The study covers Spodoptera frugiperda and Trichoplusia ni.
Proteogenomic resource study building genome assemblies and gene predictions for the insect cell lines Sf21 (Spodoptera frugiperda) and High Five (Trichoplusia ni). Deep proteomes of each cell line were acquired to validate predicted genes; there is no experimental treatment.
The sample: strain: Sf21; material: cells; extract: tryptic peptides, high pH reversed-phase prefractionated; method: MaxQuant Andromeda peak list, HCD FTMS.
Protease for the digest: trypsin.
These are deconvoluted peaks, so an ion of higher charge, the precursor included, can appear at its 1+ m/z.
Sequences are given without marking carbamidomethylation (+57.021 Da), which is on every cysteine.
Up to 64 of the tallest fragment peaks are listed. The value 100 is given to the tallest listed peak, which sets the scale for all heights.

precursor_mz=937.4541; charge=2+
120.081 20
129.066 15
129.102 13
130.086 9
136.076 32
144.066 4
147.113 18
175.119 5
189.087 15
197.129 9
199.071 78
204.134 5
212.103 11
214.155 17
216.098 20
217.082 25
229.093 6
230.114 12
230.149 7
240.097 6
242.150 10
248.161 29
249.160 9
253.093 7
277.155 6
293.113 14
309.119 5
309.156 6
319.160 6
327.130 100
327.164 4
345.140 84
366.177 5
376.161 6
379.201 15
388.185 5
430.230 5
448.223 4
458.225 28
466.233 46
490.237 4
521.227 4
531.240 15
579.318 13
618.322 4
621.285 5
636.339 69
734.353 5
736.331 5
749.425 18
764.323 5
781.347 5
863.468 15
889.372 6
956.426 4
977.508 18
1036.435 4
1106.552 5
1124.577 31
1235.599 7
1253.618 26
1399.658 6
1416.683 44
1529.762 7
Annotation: Imm-F = 120.081, y1-H2O = 129.102, y1-NH3 = 130.086, Imm-Y = 136.076, y1 = 147.113, a2 = 189.087, b2-H2O = 199.071, internal TQ-H2O = 212.103, internal QI-CO = 214.155, b2 = 217.082, internal NN = 229.093, internal TQ = 230.114, y2-H2O = 230.149, internal QI = 242.150, y2 = 248.161, internal IY-CO = 249.160, internal IY = 277.155, internal YE = 293.113, b3-H2O = 327.130, b3 = 345.140, internal FNN = 376.161, y3 = 379.201, a4 = 430.230, y4-H2O = 448.223, b4 = 458.225, y4 = 466.233, y5 = 579.318, y6-H2O = 618.322, b5 = 621.285, y6 = 636.339, y7 = 749.425, y8 = 863.468, y9 = 977.508, y10 = 1124.577, y11-H2O = 1235.599, y11 = 1253.618, y12-NH3 = 1399.658, y12 = 1416.683, y13 = 1529.762
First choice: DTQIYEFNNIGLSMTK (99%)
PTMs: none
Elemental formula: C82H128N20O28S
Monoisotopic mass: 1872.8928 Da
Precursor mass error: +0.5 ppm
Share of listed intensity explained: 84%
Bond coverage: 14 of 15
Stretches of unproven order: D1-T2